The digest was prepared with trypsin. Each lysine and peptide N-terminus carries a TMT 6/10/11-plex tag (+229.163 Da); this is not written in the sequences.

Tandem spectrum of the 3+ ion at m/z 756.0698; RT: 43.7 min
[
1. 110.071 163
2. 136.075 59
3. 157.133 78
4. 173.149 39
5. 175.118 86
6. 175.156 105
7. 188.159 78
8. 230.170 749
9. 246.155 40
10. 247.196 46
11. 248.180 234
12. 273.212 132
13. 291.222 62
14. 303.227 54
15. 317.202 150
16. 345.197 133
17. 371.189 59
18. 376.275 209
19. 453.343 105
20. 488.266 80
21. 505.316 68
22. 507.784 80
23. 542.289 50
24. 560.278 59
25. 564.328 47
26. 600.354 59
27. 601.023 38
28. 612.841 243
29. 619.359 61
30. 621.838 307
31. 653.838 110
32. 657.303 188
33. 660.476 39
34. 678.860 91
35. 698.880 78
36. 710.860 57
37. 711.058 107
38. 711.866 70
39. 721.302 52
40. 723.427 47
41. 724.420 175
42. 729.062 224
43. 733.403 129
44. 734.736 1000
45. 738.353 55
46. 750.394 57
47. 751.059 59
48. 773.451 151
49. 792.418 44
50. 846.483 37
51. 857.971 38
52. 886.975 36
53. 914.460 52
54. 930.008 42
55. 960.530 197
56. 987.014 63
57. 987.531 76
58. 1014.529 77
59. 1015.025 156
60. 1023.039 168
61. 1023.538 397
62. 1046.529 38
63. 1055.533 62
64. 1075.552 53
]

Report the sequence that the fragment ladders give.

Precursor record: m/z 756.0698 | charge 3+ | neutral mass 2265.188 Da.

y series from the C-terminal end, starting value H2O + H+ (19.018):
y1 376.275: +357.257 = K(+229.16)
y2 505.316: +129.041 = E
y3 619.359: +114.043 = N
y4 733.403: +114.044 = N
y5 846.483: +113.080 = L/I
y6 960.530: +114.047 = N
y7 1075.552: +115.022 = D
Gap from the last y ion to MH+: 1190.64 = a gap (residues unknown)

From the N-terminus, the b series, with one proton (1.007) as its origin:
b1 345.197: +344.190 = D with the terminal +229.16
b(n) 721.302: +376.105 = a gap (residues unknown)

Given the precursor mass, the b ion at 721.302 and the y ion at 1075.552 break bonds that are 470.35 apart: a gap (could be K(+229.16) + L/I, in either order)

Together the steps give D{376.105}{470.35}DNLNNEK, with each open stretch written as its mass. L stands for leucine or isoleucine, which have the same mass.

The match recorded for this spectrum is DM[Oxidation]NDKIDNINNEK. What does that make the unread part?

- M[Oxidation]ND: calculated 376.105, observed 376.105
- K[TMT6plex]I: calculated 470.342, observed 470.35
Calculated mass 2265.188 Da; observed 2265.188 Da.

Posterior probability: 99%
Explained peaks:
mz,ion
734.736,p-64(3+)
230.170,tag ion
376.275,y1
960.530,y6
657.303,b4-64
773.451,y9(2+)
317.202,a1
345.197,b1
733.403,y4
653.838,b7(2+)
505.316,y2
619.359,y3
710.860,b8(2+)
750.394,p-17(3+)
1075.552,y7
721.302,b4
846.483,y5